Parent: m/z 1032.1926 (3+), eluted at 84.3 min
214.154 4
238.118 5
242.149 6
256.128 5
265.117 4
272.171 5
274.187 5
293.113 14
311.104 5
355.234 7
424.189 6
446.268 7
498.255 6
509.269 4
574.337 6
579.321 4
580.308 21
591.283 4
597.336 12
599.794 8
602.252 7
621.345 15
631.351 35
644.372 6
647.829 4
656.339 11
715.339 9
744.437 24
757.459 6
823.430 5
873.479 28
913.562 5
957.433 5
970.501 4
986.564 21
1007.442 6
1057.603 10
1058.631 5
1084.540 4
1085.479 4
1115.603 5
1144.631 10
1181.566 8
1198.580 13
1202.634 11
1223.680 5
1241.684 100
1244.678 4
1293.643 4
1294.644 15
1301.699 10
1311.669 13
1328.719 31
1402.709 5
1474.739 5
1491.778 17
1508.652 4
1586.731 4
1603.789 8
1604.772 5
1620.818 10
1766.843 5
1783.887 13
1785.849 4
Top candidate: QLLGNAPEFNNIYEYSPSALELGQTAVR, 99%
Mods: none
Molecular formula: C138H212N36O45
Theoretical neutral mass: 3093.5407 Da
Share of listed intensity explained: 81%
Bonds covered: 21 of 27
Neutral mass: 3093.556 Da
Assigned peaks: {"274.187": "y(2) +VR", "446.268": "y(4) +TA", "574.337": "y(5) +Q", "631.351": "y(6) +G", "744.437": "y(7) +L", "873.479": "y(8) +E", "986.564": "y(9) +L", "1057.603": "y(10) +A", "1144.631": "y(11) +S", "1241.684": "y(12) +P", "621.345": "y(12)^2", "1328.719": "y(13) +S", "1491.778": "y(14) +Y", "1620.818": "y(15) +E", "1783.887": "y(16) +Y", "242.149": "b(2) +QL", "355.234": "b(3) +L", "597.336": "b(6) +GNA", "823.430": "b(8) +PE", "970.501": "b(9) +F", "1084.540": "b(10) +N", "1198.580": "b(11) +N", "1311.669": "b(12) +I", "1474.739": "b(13) +Y", "1603.789": "b(14) +E", "1766.843": "b(15) +Y", "1223.680": "y(12)-H2O", "509.269": "b(5)-NH3", "579.321": "b(6)-H2O", "580.308": "b(6)-NH3", "1181.566": "b(11)-NH3", "1293.643": "b(12)-H2O", "1294.644": "b(12)-NH3", "1586.731": "b(14)-NH3", "214.154": "a(2)", "238.118": "internal PSA-H2O", "256.128": "internal PSA", "265.117": "internal YE-CO", "293.113": "internal YE", "498.255": "internal PSALE", "602.252": "internal PEFNN", "715.339": "internal PEFNNI"}

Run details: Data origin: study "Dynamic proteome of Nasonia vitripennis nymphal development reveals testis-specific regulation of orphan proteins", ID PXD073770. The sample analysed here came from Nasonia vitripennis. Proteolysis: trypsin. Data acquired on Q Exactive HF.